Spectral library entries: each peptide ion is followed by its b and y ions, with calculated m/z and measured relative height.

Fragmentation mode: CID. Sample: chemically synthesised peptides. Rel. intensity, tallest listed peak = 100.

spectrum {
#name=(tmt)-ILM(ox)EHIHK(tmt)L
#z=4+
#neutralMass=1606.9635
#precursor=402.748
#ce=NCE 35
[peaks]
(132.102 3.3%) y1
(247.172 3.3%) y4+++
(292.859 6.7%) y5+++
(313.713 13.3%) y3++
(343.254 46.7%) b1
(370.255 66.7%) y4++
(373.878 66.7%) b7+++
(384.885 16.7%) y7+++
(422.579 3.3%) y8+++
(435.241 13.3%) b5++
(438.784 23.3%) y5++
(456.338 36.7%) b2
(489.360 26.7%) y2
(491.783 10.0%) b6++
(492.964 100.0%) b8+++
(503.306 20.0%) y6++
(560.313 13.3%) b7++
(576.823 20.0%) y7++
(603.374 3.3%) b3
(626.419 6.7%) y3
}

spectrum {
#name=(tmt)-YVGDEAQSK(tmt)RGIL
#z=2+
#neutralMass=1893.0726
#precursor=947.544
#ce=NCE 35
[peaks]
(393.234 21.0%) b1
(458.309 3.0%) y4
(492.302 14.0%) b2
(549.323 6.0%) b3
(551.351 7.0%) y8++
(615.872 58.0%) y9++
(664.350 100.0%) b4
(673.385 3.0%) y10++
(701.896 4.0%) y11++
(718.893 5.0%) b9++
(751.430 12.0%) y12++
(793.393 23.0%) b5
(796.943 29.0%) b10++
(815.566 7.0%) y5
(825.454 24.0%) b11++
(864.430 9.0%) b6
(881.996 34.0%) b12++
(902.598 14.0%) y6
(992.489 9.0%) b7
(1030.657 6.0%) y7
(1079.521 3.0%) b8
(1101.694 33.0%) y8
(1230.737 82.0%) y9
(1345.764 5.0%) y10
(1402.785 25.0%) y11
(1436.779 2.0%) b9
(1501.854 18.0%) y12
}

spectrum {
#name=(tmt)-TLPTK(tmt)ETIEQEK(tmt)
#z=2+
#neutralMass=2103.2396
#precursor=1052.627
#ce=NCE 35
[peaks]
(331.218 14.0%) b1
(376.276 31.0%) y1
(444.302 39.0%) b2
(505.318 13.0%) y2
(564.855 1.0%) b6++
(615.379 7.0%) b7++
(633.377 36.0%) y3
(642.402 6.0%) b4
(671.921 4.0%) b8++
(731.930 12.0%) y8++
(736.442 9.0%) b9++
(762.419 30.0%) y4
(782.453 4.0%) y9++
(800.472 5.0%) b10++
(830.980 97.0%) y10++
(864.993 23.0%) b11++
(875.504 12.0%) y5
(887.522 81.0%) y11++
(976.551 61.0%) y6
(999.660 21.0%) b5
(1105.594 23.0%) y7
(1128.703 34.0%) b6
(1229.751 15.0%) b7
(1342.835 18.0%) b8
(1462.852 9.0%) y8
(1471.877 52.0%) b9
(1563.899 4.0%) y9
(1599.936 17.0%) b10
(1660.952 100.0%) y10
(1728.978 30.0%) b11
(1774.036 16.0%) y11
}

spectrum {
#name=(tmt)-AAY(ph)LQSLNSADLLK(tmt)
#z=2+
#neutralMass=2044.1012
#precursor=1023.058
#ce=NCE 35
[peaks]
(301.207 7.0%) b1
(372.244 13.0%) b2
(376.276 49.0%) y1
(489.360 24.0%) y2
(595.353 2.0%) y9++
(602.444 100.0%) y3
(615.274 26.0%) b3
(715.924 5.0%) y11++
(717.471 26.0%) y4
(728.358 24.0%) b4
(788.508 17.0%) y5
(837.439 1.0%) y12++
(856.417 51.0%) b5
(875.540 36.0%) y6
(943.449 7.0%) b6
(989.583 52.0%) y7
(1056.533 8.0%) b7
(1102.667 22.0%) y8
(1170.576 31.0%) b8
(1189.699 48.0%) y9
(1257.608 4.0%) b9
(1317.758 18.0%) y10
(1328.645 6.0%) b10
(1430.842 21.0%) y11
(1443.672 74.0%) b11
(1556.756 17.0%) b12
(1669.840 34.0%) b13
(1673.871 7.0%) y12
(1744.908 14.0%) y13
}